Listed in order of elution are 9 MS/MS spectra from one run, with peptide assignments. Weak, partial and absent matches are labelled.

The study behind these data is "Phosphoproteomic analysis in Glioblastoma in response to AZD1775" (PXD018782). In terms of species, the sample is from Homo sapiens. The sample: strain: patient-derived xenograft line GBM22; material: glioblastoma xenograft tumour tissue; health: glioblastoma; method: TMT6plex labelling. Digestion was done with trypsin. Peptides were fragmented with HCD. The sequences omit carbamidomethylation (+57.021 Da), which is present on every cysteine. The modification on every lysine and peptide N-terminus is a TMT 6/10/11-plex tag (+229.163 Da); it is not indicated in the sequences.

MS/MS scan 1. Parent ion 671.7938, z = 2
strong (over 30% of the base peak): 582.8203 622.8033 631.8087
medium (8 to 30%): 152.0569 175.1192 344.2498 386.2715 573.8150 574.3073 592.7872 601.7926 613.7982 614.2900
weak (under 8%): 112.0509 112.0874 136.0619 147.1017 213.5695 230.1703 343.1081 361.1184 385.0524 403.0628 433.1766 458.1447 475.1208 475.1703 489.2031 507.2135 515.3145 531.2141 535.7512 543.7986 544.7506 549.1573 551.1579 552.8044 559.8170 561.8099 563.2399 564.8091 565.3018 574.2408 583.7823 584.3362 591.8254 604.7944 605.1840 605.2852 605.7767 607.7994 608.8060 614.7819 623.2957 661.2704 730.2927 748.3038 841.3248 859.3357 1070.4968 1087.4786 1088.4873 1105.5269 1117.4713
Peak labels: y1 +R = 175.1192, y3 +GY[Phospho] = 475.1703, y4 +V = 574.2408, y5 +S = 661.2704, b1 +R = 386.2715, b2 +E = 515.3145, y3-NH3 = 458.1447, y6-H3PO4 = 730.2927, y7-H3PO4 = 859.3357, b3-H3PO4 = 584.3362, b7-H3PO4 = 1070.4968, b7-H3PO4²⁺ = 535.7512, precursor-H3PO4²⁺ = 622.8033, imm R-NH3 = 112.0874, cleaved tag = 230.1703
Top hit: RES[Phospho]SVGY[Phospho]R
Confidence in the match: very high, 98%
Not ruled out: none in contention
Precursor error: +3.6 ppm
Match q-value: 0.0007
Neutral mass: 1341.573 Da
Residues whose order the peaks leave open: G6-Y7

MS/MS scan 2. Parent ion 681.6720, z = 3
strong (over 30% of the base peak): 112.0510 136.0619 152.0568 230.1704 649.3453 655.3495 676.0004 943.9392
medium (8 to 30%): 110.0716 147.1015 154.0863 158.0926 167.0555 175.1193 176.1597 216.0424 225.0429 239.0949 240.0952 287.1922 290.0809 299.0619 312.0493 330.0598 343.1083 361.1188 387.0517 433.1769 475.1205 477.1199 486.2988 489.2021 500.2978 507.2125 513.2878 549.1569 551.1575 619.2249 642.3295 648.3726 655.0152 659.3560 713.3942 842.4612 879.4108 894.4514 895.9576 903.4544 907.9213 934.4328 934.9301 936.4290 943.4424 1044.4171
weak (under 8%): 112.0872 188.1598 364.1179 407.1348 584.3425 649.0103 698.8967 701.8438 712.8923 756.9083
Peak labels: y1 +R = 175.1193, y4 +SNY[Phospho] = 619.2249, y8 = 1044.4171, b1 +G = 287.1922, b3 +PE = 513.2878, b4 +E = 642.3295, b5²⁺ +K = 500.2978, b7²⁺ +PA = 584.3425, b8²⁺ +Q = 648.3726, b9²⁺ +E = 712.8923, y1-NH3 = 158.0926, precursor-H3PO4³⁺ = 649.0103, precursor-NH3³⁺ = 676.0004, imm R-NH3 = 112.0872, imm Y(ph) = 216.0424, cleaved tag = 230.1704
Top hit: GPEEKPAQESNY[Phospho]R
Confidence in the match: very high, 98%
Not ruled out: none in contention
Precursor error: +3.2 ppm
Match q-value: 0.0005
Neutral mass: 2041.994 Da
Residues whose order the peaks leave open: P2-E3, P6-A7, S10-Y12

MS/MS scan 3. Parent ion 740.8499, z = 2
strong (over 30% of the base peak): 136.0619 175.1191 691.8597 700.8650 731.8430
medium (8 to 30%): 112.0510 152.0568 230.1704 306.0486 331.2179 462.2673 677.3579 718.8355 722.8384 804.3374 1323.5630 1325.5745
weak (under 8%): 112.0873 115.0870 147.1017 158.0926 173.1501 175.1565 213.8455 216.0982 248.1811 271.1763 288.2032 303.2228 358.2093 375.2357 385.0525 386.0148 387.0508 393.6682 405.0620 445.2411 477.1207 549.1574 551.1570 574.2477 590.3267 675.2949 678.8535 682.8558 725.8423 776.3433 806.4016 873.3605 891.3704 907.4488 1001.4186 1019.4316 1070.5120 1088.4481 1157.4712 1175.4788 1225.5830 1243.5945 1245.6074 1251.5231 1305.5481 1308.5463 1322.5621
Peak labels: y1 +R = 175.1191, y2 +L = 288.2032, y3 +S = 375.2357, y4 +S = 462.2673, y5 +Q = 590.3267, y6 +S = 677.3579, y7 +E = 806.4016, y8 +T = 907.4488, b1 +T = 331.2179, b2 +Y[Phospho] = 574.2477, b3 +T = 675.2949, b4 +E = 804.3374, b5 +S = 891.3704, b6 +Q = 1019.4316, y1-NH3 = 158.0926, y2-NH3 = 271.1763, y3-NH3 = 358.2093, y4-NH3 = 445.2411, b5-H2O = 873.3605, b6-H2O = 1001.4186, b7-H2O = 1088.4481, b8-H2O = 1175.4788, a1 = 303.2228, a4 = 776.3433, precursor-H3PO4²⁺ = 691.8597, precursor-H2O²⁺ = 731.8430, imm R-NH3 = 112.0873, cleaved tag = 230.1704
Top hit: TY[Phospho]TESQSSLR
Confidence in the match: very high, 99%
Not ruled out: none in contention
Precursor error: +2.9 ppm
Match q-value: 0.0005
Neutral mass: 1479.685 Da
Residues whose order the peaks leave open: none

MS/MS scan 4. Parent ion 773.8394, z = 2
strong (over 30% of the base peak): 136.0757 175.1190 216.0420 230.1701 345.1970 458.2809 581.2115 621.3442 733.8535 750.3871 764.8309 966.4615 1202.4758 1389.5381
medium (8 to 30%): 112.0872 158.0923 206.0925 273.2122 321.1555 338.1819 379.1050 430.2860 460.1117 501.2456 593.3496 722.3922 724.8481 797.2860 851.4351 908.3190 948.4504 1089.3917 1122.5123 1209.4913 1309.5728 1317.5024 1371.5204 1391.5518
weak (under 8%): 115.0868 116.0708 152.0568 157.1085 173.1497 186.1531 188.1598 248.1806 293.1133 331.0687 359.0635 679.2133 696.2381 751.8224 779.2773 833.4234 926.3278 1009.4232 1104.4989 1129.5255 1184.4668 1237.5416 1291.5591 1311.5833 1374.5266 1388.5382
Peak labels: y1 +R = 175.1190, y2 +Y = 338.1819, y3 +Y[Phospho] = 581.2115, y4 +D = 696.2381, y5 +T = 797.2860, y6 +E = 926.3278, y7 +Y = 1089.3917, y8 +I = 1202.4758, b1 +D = 345.1970, b2 +I = 458.2809, b3 +Y = 621.3442, b4 +E = 750.3871, b5 +T = 851.4351, b6 +D = 966.4615, b7 +Y[Phospho] = 1209.4913, y1-H2O = 157.1085, y1-NH3 = 158.0923, y2-NH3 = 321.1555, y4-NH3 = 679.2133, y5-H2O = 779.2773, y6-H2O = 908.3190, y8-H2O = 1184.4668, b5-H2O = 833.4234, b6-H2O = 948.4504, a2 = 430.2860, a3 = 593.3496, a4 = 722.3922, precursor-H3PO4²⁺ = 724.8481, precursor-H2O²⁺ = 764.8309, internal YE = 293.1133, internal DY[Phospho]-CO = 331.0687, internal DY[Phospho] = 359.0635, internal TDY[Phospho] = 460.1117, imm R-NH3 = 112.0872, imm Y = 136.0757, imm Y(ph) = 216.0420, cleaved tag = 230.1701
Top hit: DIYETDY[Phospho]YR
Confidence in the match: very high, 99%
Not ruled out: none in contention
Precursor error: +3.3 ppm
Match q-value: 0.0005
Neutral mass: 1545.664 Da
Residues whose order the peaks leave open: none

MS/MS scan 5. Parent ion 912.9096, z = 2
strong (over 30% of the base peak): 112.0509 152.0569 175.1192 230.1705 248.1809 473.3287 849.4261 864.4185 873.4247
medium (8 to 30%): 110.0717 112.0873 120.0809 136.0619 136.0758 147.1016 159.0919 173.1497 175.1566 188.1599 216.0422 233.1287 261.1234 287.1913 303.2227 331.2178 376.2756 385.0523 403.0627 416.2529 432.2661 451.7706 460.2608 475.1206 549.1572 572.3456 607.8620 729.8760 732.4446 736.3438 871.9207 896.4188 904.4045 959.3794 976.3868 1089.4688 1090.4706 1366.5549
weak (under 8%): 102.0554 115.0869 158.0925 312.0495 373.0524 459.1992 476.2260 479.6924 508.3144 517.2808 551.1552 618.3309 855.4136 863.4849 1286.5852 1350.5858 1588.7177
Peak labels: y1 +R = 175.1192, y3 +WD = 476.2260, y5 +PY = 736.3438, y6 +L = 849.4261, b1 +T = 331.2178, b2 +E = 460.2608, b3 +G = 517.2808, b4 +T = 618.3309, b6 +Y[Phospho]D = 976.3868, b7 +L = 1089.4688, y1-NH3 = 158.0925, y3-NH3 = 459.1992, a1 = 303.2227, a2 = 432.2661, imm E = 102.0554, imm R-NH3 = 112.0873, imm Y = 136.0758, imm W = 159.0919, imm Y(ph) = 216.0422, cleaved tag = 230.1705, b7 13C = 1090.4706
Top hit: TEGTY[Phospho]DLPYWDR
Confidence in the match: very high, 99%
Not ruled out: none in contention
Precursor error: +4.2 ppm
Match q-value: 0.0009
Neutral mass: 1823.805 Da
Residues whose order the peaks leave open: Y5-D6, P8-Y9, W10-D11

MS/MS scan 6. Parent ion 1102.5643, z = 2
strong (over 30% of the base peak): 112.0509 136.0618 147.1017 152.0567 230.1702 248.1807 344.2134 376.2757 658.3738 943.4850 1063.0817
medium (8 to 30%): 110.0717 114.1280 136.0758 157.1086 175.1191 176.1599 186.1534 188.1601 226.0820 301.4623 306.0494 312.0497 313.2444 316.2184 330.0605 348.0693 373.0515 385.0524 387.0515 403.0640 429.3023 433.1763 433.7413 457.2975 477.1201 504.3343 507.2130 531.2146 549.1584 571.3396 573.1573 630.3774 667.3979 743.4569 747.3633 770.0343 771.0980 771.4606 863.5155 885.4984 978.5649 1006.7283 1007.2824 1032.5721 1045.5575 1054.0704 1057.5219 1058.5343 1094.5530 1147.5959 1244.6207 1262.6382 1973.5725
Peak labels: y1 +K = 376.2757, y2 +Q = 504.3343, y3 +Y[Phospho] = 747.3633, y5 +PV = 943.4850, y6 +N = 1057.5219, b1 +N = 344.2134, b2 +I = 457.2975, b3 +N = 571.3396, b4 +S = 658.3738, b5 +I = 771.4606, b6 +N = 885.4984, b7 +F = 1032.5721, b8 +D = 1147.5959, b9-NH3 = 1244.6207, a1 = 316.2184, a2 = 429.3023, a4 = 630.3774, a5 = 743.4569, imm Y = 136.0758, cleaved tag = 230.1702
Top hit: NINSINFDNPVY[Phospho]QK
Confidence in the match: very high, 99%
Not ruled out: none in contention
Precursor error: +2.7 ppm
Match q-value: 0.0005
Neutral mass: 2203.114 Da
Residues whose order the peaks leave open: P10-V11

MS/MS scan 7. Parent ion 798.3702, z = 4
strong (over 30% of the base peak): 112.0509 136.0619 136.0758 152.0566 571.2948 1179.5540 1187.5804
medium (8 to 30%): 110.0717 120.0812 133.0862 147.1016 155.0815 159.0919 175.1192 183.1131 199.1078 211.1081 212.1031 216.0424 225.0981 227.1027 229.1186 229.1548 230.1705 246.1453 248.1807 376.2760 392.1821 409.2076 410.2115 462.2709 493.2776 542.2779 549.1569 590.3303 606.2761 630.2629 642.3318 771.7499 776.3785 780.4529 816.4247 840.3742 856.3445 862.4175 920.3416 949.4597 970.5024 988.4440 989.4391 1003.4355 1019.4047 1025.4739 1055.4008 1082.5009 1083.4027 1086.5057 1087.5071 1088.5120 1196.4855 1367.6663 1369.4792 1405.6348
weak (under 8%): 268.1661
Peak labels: y1 +R = 175.1192, y5 = 571.2948, y6 +A = 642.3318, y8 +GY = 862.4175, y9 +Y = 1025.4739, y10 +G = 1082.5009, y11 +P = 1179.5540, y13 +PE = 1405.6348, y18²⁺ = 949.4597, b4 = 606.2761, b6 +Y[Phospho]A = 920.3416, b7 +Y = 1083.4027, b8 +I = 1196.4855, b4-CH4SO = 542.2779, b6-CH4SO = 856.3445, b7-CH4SO = 1019.4047, internal PGL = 268.1661, internal PPPGL = 462.2709, internal PPGLQ = 493.2776, internal PPPGLQ = 590.3303, imm Y = 136.0758, imm Y(ph) = 216.0424, cleaved tag = 230.1705
Top hit: GGM[Oxidation]DY[Phospho]AYIPPPGLQPEPGYGYAPNQGR
Confidence in the match: moderate, 70%
Not ruled out: GGM[Oxidation]DYAY[Phospho]IPPPGLQPEPGYGYAPNQGR, very low, 30%
The peaks do not settle the modification site.
Neutral mass: 3189.452 Da

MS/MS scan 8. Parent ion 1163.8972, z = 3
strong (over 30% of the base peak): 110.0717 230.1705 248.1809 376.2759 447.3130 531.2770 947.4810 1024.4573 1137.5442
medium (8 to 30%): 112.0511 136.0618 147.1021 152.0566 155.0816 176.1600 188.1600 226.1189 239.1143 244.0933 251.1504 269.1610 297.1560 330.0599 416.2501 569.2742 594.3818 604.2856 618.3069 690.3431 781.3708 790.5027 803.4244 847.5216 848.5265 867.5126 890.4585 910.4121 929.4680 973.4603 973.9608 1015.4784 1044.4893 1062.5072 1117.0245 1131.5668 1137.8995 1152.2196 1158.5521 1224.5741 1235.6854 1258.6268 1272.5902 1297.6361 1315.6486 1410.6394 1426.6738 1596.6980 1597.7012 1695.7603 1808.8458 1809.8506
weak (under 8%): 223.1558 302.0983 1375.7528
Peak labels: y1 +K = 376.2759, y2 +A = 447.3130, y3 +Y[Phospho] = 690.3431, y4 +L = 803.4244, y5 +S = 890.4585, y6 +G = 947.4810, y7 +D = 1062.5072, y9 +PV = 1258.6268, y10 +G = 1315.6486, b1 +W = 416.2501, b2 +D = 531.2770, b3 +S = 618.3069, b4 +Y = 781.3708, b5 +E = 910.4121, b6 +N = 1024.4573, b7 +L = 1137.5442, b8 +S = 1224.5741, b10 +AD = 1410.6394, b12 +GE = 1596.6980, b13 +V = 1695.7603, b14 +L = 1808.8458, b15²⁺ +H = 973.4603, y6-H2O = 929.4680, y7-H2O = 1044.4893, y10-H2O = 1297.6361, y11-NH3 = 1426.6738, b16-NH3²⁺ = 1015.4784, internal GP = 155.0816, internal LH-CO = 223.1558, internal HT = 239.1143, internal EN = 244.0933, internal LH = 251.1504, internal DGE = 302.0983, imm H = 110.0717, cleaved tag = 230.1705, b15²⁺ 13C = 973.9608, b12 13C = 1597.7012, b14 13C = 1809.8506
Top hit: WDSYENLSADGEVLHTQGPVDGSLY[Phospho]AK
Confidence in the match: very high, 99%
Not ruled out: none in contention
Precursor error: +4.4 ppm
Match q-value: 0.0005
Neutral mass: 3488.670 Da
Residues whose order the peaks leave open: A9-D10, G11-E12, T16-Q17, P19-V20

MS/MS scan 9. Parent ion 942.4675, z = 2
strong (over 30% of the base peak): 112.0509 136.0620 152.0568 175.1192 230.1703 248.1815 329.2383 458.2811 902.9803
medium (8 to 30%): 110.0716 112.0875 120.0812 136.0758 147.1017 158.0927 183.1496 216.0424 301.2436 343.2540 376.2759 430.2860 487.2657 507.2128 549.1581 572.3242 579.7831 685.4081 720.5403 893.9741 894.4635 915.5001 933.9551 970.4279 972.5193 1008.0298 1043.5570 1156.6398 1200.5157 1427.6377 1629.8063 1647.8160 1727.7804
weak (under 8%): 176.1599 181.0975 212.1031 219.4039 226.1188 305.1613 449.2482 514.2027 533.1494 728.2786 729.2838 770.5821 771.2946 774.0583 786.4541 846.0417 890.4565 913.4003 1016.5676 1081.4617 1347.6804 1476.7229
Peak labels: y1 +R = 175.1192, y4 +YY[Phospho]F = 728.2786, b1 +V = 329.2383, b2 +E = 458.2811, b3 +N = 572.3242, b4 +L = 685.4081, b5 +T = 786.4541, b6 +E = 915.5001, b7 +G = 972.5193, b8 +A = 1043.5570, b9 +I = 1156.6398, y1-NH3 = 158.0927, y2-NH3 = 305.1613, a1 = 301.2436, a2 = 430.2860, precursor-NH3²⁺ = 933.9551, imm R-NH3 = 112.0875, imm F = 120.0812, imm Y = 136.0758, imm Y(ph) = 216.0424, cleaved tag = 230.1703
Top hit: VENLTEGAIYY[Phospho]FR
Confidence in the match: low, 50%
Not ruled out: VENLTEGAIY[Phospho]YFR, low, 45%
The peaks do not settle the modification site.
Neutral mass: 1882.920 Da